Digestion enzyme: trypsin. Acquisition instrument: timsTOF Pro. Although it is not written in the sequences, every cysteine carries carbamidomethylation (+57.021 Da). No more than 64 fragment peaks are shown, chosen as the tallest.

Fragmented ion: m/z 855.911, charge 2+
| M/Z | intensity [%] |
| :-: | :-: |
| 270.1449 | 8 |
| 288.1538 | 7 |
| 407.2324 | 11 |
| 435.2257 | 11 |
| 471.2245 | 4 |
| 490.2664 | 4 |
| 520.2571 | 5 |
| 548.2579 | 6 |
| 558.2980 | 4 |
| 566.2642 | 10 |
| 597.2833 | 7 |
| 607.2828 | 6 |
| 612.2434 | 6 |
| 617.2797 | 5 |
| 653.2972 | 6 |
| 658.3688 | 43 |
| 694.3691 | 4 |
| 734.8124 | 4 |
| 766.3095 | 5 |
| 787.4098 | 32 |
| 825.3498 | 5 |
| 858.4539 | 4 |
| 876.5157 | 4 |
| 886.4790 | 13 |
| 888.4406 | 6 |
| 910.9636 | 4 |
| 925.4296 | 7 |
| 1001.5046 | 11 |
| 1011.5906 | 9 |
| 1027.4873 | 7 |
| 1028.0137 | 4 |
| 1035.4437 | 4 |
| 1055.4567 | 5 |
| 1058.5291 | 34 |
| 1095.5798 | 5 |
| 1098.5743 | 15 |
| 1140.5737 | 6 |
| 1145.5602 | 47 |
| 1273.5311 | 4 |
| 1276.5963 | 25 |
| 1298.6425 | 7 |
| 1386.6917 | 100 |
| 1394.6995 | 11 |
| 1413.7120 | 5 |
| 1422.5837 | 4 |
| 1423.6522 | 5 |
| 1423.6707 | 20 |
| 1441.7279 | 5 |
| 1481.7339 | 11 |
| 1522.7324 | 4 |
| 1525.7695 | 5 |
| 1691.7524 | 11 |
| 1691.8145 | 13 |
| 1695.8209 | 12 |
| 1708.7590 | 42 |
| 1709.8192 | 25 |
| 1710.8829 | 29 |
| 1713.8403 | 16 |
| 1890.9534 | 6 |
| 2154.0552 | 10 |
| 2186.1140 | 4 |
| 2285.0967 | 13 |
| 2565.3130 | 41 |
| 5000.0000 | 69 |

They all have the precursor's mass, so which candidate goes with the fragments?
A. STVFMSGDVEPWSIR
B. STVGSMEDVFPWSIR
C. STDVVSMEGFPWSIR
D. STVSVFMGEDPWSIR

The answer is A. Per candidate, the matched b and y ions number 14 for A, 4 for B, 2 for C and 4 for D.

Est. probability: 99%
Peak annotations:
1145.5602: y10
658.3688: y5
1058.5291: y9
787.4098: y6
1276.5963: y11
1423.6707: y12
886.4790: y7
1001.5046: y8
435.2257: b4
407.2324: a4
566.2642: b5
270.1449: b3-H2O
288.1538: b3
653.2972: b6
548.2579: b5-H2O
825.3498: b8
1035.4437: b10-H2O
1522.7324: y13